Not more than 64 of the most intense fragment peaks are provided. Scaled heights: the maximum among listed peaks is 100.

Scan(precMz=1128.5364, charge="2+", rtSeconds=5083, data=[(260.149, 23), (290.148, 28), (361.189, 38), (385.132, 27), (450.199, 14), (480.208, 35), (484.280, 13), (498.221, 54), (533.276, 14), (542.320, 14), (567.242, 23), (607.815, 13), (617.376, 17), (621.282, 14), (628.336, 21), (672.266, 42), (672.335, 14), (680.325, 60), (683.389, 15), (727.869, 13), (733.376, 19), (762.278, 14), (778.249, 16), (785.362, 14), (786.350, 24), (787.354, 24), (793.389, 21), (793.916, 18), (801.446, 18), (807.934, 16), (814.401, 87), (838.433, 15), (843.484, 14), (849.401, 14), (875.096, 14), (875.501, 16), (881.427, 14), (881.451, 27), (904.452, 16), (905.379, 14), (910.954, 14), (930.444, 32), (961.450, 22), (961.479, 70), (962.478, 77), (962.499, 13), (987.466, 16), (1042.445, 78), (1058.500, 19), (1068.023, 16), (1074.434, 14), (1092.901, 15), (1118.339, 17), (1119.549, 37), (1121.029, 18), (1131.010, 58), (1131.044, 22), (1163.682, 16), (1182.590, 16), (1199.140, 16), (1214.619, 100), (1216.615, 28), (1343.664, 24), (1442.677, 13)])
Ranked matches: {"(pyro)-QDGTLC(pam)LQEPGVFPQEVADR": 0.99}
Molecular formula: C97H150N26O34S
Theoretical neutral mass: 2255.0528 Da
Precursor mass error: +2.4 ppm
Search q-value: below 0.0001
Protein match: Protein zyg-11 homolog B (ZYG11B, Q9C0D3)
Residues: 38-57
Precursor neutral mass: 2255.058 Da
Order not fixed by the main ion series: Q1-T4, P10-V12, P14-V17, D19-R20
Fragment annotation:
y2	290.148
y3	361.189
y7	814.401
y8	961.479
y11	1214.619
y11^2	607.815
y12	1343.664
y12^2	672.335
b4	385.132
b5	498.221
b6	672.266
b7	785.362
b9	1042.445
b13	1442.677
b5-H2O	480.208
precursor-H2O^2	1119.549
y8 13C	962.478

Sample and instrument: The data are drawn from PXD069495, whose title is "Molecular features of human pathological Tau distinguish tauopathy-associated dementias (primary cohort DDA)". The sample comes from Homo sapiens. Sample conditions: material: cerebral cortex; clinical group: chronic traumatic encephalopathy; extract: sarkosyl-insoluble fraction. The proteins underwent trypsin digestion. Data were collected on timsTOF Pro.